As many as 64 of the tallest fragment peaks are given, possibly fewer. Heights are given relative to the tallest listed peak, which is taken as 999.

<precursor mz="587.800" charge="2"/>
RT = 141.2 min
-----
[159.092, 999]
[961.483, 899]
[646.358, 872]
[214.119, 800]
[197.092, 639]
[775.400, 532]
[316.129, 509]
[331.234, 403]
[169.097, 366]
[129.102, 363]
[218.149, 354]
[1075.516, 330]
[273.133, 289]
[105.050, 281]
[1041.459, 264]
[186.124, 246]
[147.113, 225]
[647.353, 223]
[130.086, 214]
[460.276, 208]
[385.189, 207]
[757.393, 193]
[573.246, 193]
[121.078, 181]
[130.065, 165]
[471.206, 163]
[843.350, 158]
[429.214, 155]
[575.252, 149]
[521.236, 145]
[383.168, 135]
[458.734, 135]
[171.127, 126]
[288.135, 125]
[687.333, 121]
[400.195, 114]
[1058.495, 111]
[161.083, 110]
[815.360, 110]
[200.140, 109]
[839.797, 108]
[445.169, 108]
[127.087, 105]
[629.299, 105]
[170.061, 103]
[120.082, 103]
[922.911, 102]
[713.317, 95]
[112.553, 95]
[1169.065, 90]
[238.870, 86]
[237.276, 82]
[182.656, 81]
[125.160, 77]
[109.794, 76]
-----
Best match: VNWEWELAK (99%)
Bond coverage: 8 of 8
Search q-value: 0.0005
Neutral mass: 1173.585 Da
Order not fixed by the main ion series: none
Fragment assignments: 147.113 = y1 | 218.149 = y2 | 331.234 = y3 | 460.276 = y4 | 646.358 = y5 | 775.400 = y6 | 961.483 = y7 | 1075.516 = y8 | 214.119 = b2 | 400.195 = b3 | 129.102 = y1-H2O | 130.086 = y1-NH3 | 200.140 = y2-H2O | 757.393 = y6-H2O | 1058.495 = y8-NH3 | 197.092 = b2-NH3 | 383.168 = b3-NH3 | 186.124 = a2 | 288.135 = internal-WE-CO | 316.129 = internal-WE | 429.214 = internal-WEL | 445.169 = internal-EWE | 159.092 = immonium W

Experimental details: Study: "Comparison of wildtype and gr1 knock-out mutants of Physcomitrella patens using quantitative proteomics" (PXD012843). The sample material stems from Physcomitrium patens. Experimental condition: material: protonema; treatment: low light; mixed genotypes: wild type background (plastid roGFP2 sensor line) and gr1 knockout. For digestion, trypsin was used. Tandem mass spectra were obtained on Q Exactive by means of HCD fragmentation.